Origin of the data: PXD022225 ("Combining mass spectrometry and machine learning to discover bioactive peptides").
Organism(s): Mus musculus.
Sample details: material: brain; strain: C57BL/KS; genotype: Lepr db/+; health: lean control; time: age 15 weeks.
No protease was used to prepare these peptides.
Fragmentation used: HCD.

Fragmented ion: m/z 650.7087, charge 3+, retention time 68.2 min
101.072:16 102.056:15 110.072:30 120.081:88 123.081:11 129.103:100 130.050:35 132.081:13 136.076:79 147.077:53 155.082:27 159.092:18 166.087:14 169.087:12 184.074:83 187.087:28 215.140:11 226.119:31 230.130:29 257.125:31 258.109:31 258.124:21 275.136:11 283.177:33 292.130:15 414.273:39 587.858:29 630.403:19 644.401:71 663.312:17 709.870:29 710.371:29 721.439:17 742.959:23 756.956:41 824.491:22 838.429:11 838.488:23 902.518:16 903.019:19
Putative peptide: DRRPGIIVAPVLPGAYQQ (0.90)
Modified residues: none
Precursor error: +10.0 ppm
Bond coverage: 6 of 17
Source protein: LIM zinc-binding domain-containing Nebulette (Nebl, Q9DC07)
Protein positions: 169-186
Species: Mus musculus
Order not shown by the fragments: D1-V11, P13-G14
Fragment matches: imm(Q) = 101.072, y1-NH3 = 130.050, imm(Y) = 136.076, y1 = 147.077, PGA internal = 226.119, y2-H2O = 257.125, y2-NH3 = 258.109, y2 = 275.136, GAY internal = 292.130, b11++ = 587.858, b12++ = 644.401, y6 = 663.312, b14++ = 721.439, b15++ = 756.956, b16++ = 838.488, b17++ = 902.518, b17++ M+1 = 903.019